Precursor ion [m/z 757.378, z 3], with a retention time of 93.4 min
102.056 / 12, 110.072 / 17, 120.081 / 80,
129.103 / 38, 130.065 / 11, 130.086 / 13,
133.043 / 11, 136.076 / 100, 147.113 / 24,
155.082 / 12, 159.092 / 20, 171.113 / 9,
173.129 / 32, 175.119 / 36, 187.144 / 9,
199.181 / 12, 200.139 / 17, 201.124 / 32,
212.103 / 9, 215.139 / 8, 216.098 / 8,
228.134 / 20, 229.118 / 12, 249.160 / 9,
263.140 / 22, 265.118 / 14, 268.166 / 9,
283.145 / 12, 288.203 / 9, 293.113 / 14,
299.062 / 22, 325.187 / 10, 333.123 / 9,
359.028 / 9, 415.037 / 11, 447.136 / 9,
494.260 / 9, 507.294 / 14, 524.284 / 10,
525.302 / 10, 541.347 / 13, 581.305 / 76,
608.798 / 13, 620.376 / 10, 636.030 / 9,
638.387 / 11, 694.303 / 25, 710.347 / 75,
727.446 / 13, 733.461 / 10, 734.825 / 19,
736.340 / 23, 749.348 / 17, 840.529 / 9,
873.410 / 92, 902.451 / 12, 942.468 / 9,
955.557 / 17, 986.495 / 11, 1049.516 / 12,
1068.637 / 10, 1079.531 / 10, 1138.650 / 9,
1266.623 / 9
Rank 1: TVGPGILLSEDDSLYEGTFTR
Assignment confidence: 90%
Chemical formula: C100H156N24O36
Theoretical neutral mass: 2269.1114 Da
Share of listed intensity explained: 56%
Bonds covered: 9 of 20
Neutral mass: 2269.112 Da
Explained peaks: 102.056 (Imm-E), 120.081 (Imm-F), 136.076 (Imm-Y), 155.082 (internal GP), 171.113 (internal GI), 173.129 (a2), 175.119 (y1), 201.124 (b2), 212.103 (internal GPG), 265.118 (internal YE-CO), 268.166 (internal PGI), 293.113 (internal YE), 325.187 (internal GPGI), 447.136 (internal SEDD), 507.294 (b6-H2O), 524.284 (y4), 525.302 (b6), 581.305 (y5), 620.376 (b7-H2O), 638.387 (b7), 710.347 (y6), 733.461 (b8-H2O), 873.410 (y7), 986.495 (y8), 1266.623 (b13-H2O)

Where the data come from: Organism of origin: Homo sapiens. Conditions of this sample: material: bladder tissue; method: LC-MS/MS, Q Exactive HF. For digestion, trypsin was used. The fragmentation method was HCD.